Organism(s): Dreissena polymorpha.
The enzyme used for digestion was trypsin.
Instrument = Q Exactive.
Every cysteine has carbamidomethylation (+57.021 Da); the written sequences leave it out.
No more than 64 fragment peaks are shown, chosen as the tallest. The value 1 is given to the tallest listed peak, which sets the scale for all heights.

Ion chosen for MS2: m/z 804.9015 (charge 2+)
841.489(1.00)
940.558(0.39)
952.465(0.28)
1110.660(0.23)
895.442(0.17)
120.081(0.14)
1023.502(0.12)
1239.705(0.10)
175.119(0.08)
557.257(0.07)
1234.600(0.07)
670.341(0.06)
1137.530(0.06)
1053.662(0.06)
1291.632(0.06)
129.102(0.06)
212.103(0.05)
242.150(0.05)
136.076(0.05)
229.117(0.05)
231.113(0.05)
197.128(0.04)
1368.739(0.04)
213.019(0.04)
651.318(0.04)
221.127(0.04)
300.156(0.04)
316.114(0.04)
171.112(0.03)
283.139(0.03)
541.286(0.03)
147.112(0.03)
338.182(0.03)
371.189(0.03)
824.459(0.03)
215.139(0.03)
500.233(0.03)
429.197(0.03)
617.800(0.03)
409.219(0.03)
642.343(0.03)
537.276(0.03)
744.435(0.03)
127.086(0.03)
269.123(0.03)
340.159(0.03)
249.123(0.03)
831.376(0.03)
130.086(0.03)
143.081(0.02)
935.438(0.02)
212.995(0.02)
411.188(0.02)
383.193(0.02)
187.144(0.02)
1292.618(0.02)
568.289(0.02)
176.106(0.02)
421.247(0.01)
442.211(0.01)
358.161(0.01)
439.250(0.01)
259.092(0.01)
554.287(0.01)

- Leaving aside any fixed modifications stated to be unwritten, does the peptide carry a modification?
  No modification to report.

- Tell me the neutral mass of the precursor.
  A neutral mass of 1607.788 Da follows from (m/z − 1.00728) × 2.

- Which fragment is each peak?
  175.119 y1, 338.182 y2, 409.219 y3, 537.276 y4, 651.318 y5, 895.442 y7, 952.465 y8, 1023.502 y9, 1137.530 y10, 1234.600 y11, 617.800 y11(2+), 1291.632 y12, 171.112 b2, 935.438 y8-NH3, 568.289 b6-H2O, 269.123 internal GPN, 283.139 internal PNA, 340.159 internal GPNA, 120.081 immonium F, 136.076 immonium Y

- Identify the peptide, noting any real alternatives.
  LGFGPNAGPFNQAYR (prob. 99%)

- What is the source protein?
  Dual oxidase maturation factor 1 (DPMN_032369, A0A9D4M426), residues 143 to 157.

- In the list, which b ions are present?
  b2.